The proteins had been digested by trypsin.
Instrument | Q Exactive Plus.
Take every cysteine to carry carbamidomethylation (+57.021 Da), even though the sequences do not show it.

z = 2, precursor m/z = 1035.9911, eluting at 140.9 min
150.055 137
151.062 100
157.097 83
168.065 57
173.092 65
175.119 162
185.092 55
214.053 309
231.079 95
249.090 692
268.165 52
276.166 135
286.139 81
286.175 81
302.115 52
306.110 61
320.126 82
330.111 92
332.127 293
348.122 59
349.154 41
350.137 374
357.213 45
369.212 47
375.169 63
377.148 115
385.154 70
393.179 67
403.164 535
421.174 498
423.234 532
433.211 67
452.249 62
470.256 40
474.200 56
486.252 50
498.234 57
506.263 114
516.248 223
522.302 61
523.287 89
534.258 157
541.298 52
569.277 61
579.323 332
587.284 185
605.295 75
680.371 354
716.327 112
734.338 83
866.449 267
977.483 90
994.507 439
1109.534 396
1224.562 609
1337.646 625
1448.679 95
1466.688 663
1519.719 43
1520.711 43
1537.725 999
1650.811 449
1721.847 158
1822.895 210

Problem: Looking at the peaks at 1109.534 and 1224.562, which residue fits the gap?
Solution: A difference of 115.028 is observed; it matches aspartate (D), residue mass 115.027.

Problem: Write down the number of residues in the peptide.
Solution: 18 amino acid residues.

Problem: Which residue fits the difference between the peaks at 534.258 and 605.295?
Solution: The difference is 71.037, which corresponds to alanine (A), residue mass 71.037.

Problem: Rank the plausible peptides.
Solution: TM[Oxidation]TALAELDDQWTGVFTR
Chance of being right: 0.99

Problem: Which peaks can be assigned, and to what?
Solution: 175.119 y_1 | 276.166 y_2 | 423.234 y_3 | 522.302 y_4 | 579.323 y_5 | 680.371 y_6 | 866.449 y_7 | 994.507 y_8 | 1109.534 y_9 | 1224.562 y_10 | 1337.646 y_11 | 1466.688 y_12 | 1537.725 y_13 | 1650.811 y_14 | 1721.847 y_15 | 1822.895 y_16 | 249.090 b_2 | 350.137 b_3 | 421.174 b_4 | 534.258 b_5 | 605.295 b_6 | 734.338 b_7 | 977.483 y_8-NH3 | 1448.679 y_12-H2O | 1519.719 y_13-H2O | 1520.711 y_13-NH3 | 185.092 b_2-CH4SO | 231.079 b_2-H2O | 286.139 b_3-CH4SO | 332.127 b_3-H2O | 403.164 b_4-H2O | 470.256 b_5-CH4SO | 516.248 b_5-H2O | 541.298 b_6-CH4SO | 587.284 b_6-H2O | 716.327 b_7-H2O | 393.179 a_4 | 506.263 a_5 | 157.097 int(GV) | 173.092 int(TA) | 268.165 int(TAL-H2O) | 286.175 int(TAL) | 302.115 int(M[Oxidation]TA-H2O) | 320.126 int(M[Oxidation]TA) | 357.213 int(TALA) | 433.211 int(M[Oxidation]TAL)

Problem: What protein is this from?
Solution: Vitellogenin-A1 (VGA1, Q16927), residues 130 to 147; number of other genes with the same peptide: 1.

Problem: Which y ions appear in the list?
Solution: y1, y2, y3, y4, y5, y6, y7, y8, y9, y10, y11, y12, y13, y14, y15 and y16.